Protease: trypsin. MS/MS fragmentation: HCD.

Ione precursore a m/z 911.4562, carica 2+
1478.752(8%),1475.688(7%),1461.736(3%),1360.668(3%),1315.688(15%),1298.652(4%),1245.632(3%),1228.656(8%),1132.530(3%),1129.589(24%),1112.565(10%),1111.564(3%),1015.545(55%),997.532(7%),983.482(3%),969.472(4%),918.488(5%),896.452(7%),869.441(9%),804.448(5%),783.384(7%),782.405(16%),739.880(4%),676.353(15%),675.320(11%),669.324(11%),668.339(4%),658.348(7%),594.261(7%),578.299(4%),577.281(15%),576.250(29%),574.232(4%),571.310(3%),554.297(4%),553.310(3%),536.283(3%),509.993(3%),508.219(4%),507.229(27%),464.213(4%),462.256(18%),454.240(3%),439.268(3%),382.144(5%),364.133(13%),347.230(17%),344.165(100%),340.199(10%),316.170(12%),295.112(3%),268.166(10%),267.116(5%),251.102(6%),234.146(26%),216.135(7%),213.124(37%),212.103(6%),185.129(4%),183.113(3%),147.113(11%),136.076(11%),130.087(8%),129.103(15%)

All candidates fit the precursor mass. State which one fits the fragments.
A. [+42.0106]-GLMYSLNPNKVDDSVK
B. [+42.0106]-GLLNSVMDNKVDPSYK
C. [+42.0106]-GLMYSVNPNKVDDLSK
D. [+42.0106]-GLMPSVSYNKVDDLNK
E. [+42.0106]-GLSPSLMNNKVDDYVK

C. Matched fragment ions of the b and y series: 10 for A, 2 for B, 22 for C, 5 for D and 3 for E.

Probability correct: 99%
Annotated peaks: 129.103: y1-H2O | 130.087: y1-NH3 | 136.076: imm(Y) | 147.113: y1 | 185.129: a2 | 212.103: internal-NP | 213.124: b2 | 216.135: y2-H2O | 234.146: y2 | 251.102: internal-YS | 267.116: internal-MY-CO | 295.112: internal-MY | 316.170: a3 | 340.199: internal-PNK | 344.165: b3 | 347.230: y3 | 364.133: internal-MYS-H2O | 382.144: internal-MYS | 439.268: internal-PNKV | 454.240: internal-NPNK | 462.256: y4 | 464.213: internal-YSVN | 507.229: b4 | 554.297: internal-PNKVD | 576.250: b5-H2O | 577.281: y5 | 594.261: b5 | 658.348: y12(2+) | 669.324: internal-PNKVDD | 675.320: b6-H2O | 676.353: y6 | 739.880: y13(2+) | 804.448: y7 | 918.488: y8 | 997.532: y9-H2O | 1015.545: y9 | 1112.565: y10-NH3 | 1129.589: y10 | 1228.656: y11 | 1245.632: b11 | 1298.652: y12-NH3 | 1315.688: y12 | 1360.668: b12 | 1461.736: y13-NH3 | 1475.688: b13 | 1478.752: y13